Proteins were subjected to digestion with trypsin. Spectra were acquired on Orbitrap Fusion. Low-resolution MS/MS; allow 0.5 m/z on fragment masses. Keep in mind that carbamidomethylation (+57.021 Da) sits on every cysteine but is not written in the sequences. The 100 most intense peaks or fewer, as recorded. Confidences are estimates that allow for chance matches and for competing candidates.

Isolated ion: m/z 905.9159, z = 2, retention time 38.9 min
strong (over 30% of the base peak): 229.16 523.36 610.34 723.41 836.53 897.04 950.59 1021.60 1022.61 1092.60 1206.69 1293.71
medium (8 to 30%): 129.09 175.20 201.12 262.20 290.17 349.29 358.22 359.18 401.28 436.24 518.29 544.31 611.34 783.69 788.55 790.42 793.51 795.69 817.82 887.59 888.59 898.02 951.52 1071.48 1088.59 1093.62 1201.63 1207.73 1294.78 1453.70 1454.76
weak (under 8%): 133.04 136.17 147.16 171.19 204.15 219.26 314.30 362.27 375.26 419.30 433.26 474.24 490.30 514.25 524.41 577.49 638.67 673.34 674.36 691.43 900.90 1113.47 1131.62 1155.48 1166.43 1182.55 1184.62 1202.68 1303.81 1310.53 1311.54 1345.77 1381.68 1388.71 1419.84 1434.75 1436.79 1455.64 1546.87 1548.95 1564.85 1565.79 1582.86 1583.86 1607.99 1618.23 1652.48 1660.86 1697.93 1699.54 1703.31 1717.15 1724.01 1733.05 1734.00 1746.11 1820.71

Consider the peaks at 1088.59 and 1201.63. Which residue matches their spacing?
The distance between the peaks is 113.04, which fits the residue mass of leucine or isoleucine (L/I), 113.08.

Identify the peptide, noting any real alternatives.
1) VEECSNAANLLSSSSSR (prob. 99%)

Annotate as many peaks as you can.
610.34 [y6], 1021.60 [y10], 950.59 [y9], 723.41 [y7], 897.04 [precursor-H2O++], 1092.60 [y11], 1293.71 [y13], 229.16 [b2], 1022.61 [y10 isotope], 1206.69 [y12], 523.36 [y5], 836.53 [y8], 951.52 [y9 isotope], 611.34 [y6 isotope], 1294.78 [y13 isotope], 790.42 [b7], 358.22 [b3], 1088.59 [b10], 1207.73 [y12 isotope], 436.24 [y4], 1093.62 [y11 isotope], 201.12 [a2], 349.29 [y3], 1453.70 [y14], 518.29 [b4], 1071.48 [b10-NH3], 175.20 [y1], 1454.76 [y14 isotope], 1201.63 [b11], 262.20 [y2], 691.43 [a6], 490.30 [a4], 1202.68 [b11 isotope], 1582.86 [y15], 524.41 [y5 isotope], 1184.62 [b11-NH3], 419.30 [y4-NH3], 1583.86 [y15 isotope], 1436.79 [y14-NH3], 1434.75 [a14], 1565.79 [y15-NH3]

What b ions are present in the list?
b2, b3, b4, b7, b10 and b11.

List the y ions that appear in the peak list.
y1, y2, y3, y4, y5, y6, y7, y8, y9, y10, y11, y12, y13, y14 and y15.

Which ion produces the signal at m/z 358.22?
m/z 358.22 is assigned as b3, that is, the first 3 residues (VEE), charge 1+.